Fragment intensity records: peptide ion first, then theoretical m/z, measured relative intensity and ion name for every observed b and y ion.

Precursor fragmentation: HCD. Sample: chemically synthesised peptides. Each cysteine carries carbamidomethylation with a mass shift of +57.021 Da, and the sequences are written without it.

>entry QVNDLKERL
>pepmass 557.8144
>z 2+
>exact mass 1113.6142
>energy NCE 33
#ProductMz  abundance  Ion
132.102  30  y1
228.134  108  b2
288.203  133  y2
329.716  106  y5++
342.177  18  b3
387.229  98  y6++
417.246  291  y3
444.251  172  y7++
457.204  30  b4
492.267  314  b8++
493.785  90  y8++
545.341  477  y4
658.425  465  y5
773.452  319  y6
887.495  999  y7
986.563  128  y8
$$$$

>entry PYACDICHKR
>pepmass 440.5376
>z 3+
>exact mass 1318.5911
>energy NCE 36
#ProductMz  abundance  Ion
175.119  778  y1
220.640  107  y3++
261.123  250  b2
300.655  162  y4++
303.214  393  y2
332.160  116  b3
357.197  165  y5++
414.711  89  y6++
440.273  683  y3
492.191  41  b4
494.726  434  y7++
530.245  344  y8++
600.303  999  y4
607.218  176  b5
611.776  88  y9++
713.388  564  y5
828.414  649  y6
988.445  510  y7
1059.482  181  y8
$$$$

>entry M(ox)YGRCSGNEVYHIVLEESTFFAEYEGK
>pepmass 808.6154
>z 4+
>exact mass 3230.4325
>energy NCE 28
#ProductMz  abundance  Ion
147.113  95  y1
204.134  146  y2
333.177  90  y3
422.198  93  y7++
495.732  65  y8++
496.240  288  y4
536.203  54  b9++
561.585  38  b14+++
625.283  316  y5
642.294  144  b16+++
685.308  139  b17+++
696.320  736  y6
714.319  47  b18+++
735.798  143  b12++
792.340  204  b13++
841.874  320  b14++
843.388  999  y7
898.416  282  b15++
962.938  341  b16++
990.457  363  y8
1027.459  278  b17++
1070.975  111  b18++
1091.504  146  y9
1121.499  112  b19++
1178.536  91  y10
1195.033  80  b20++
$$$$

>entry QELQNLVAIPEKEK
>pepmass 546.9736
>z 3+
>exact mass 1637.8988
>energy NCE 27
#ProductMz  abundance  Ion
147.113  21  y1
202.629  5  y3++
258.108  50  b2
276.155  13  y2
315.676  301  y5++
371.193  41  b3
372.219  67  y6++
407.737  54  y7++
457.271  106  y8++
499.251  24  b4
513.813  58  y9++
533.293  22  y4
570.835  222  y10++
613.294  214  b5
630.346  999  y5
634.864  229  y11++
682.383  4  b12++
691.406  205  y12++
726.378  156  b6
743.430  129  y6
746.904  14  b13++
755.927  35  y13++
814.467  541  y7
825.446  24  b7
896.484  64  b8
913.535  141  y8
1009.568  5  b9
1026.619  10  y9
1140.662  9  y10
$$$$

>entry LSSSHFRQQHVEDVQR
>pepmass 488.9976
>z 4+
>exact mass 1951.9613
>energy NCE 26
#ProductMz  abundance  Ion
175.119  7  y1
201.123  40  b2
303.178  3  y2
373.196  6  y6++
402.246  21  y3
403.535  6  b10+++
432.225  1  y10+++
441.725  10  y7++
479.573  3  b12+++
481.248  7  y11+++
512.246  1  b5
517.273  23  y4
517.915  4  b13+++
526.934  31  y12+++
536.270  1  b9++
555.945  48  y13+++
584.956  449  y14+++
604.800  26  b10++
613.966  999  y15+++
646.315  58  y5
647.834  7  y10++
721.368  27  y11++
745.384  26  y6
776.369  2  b13++
789.898  13  y12++
833.414  14  y13++
882.443  5  y7
1071.533  1  b9
$$$$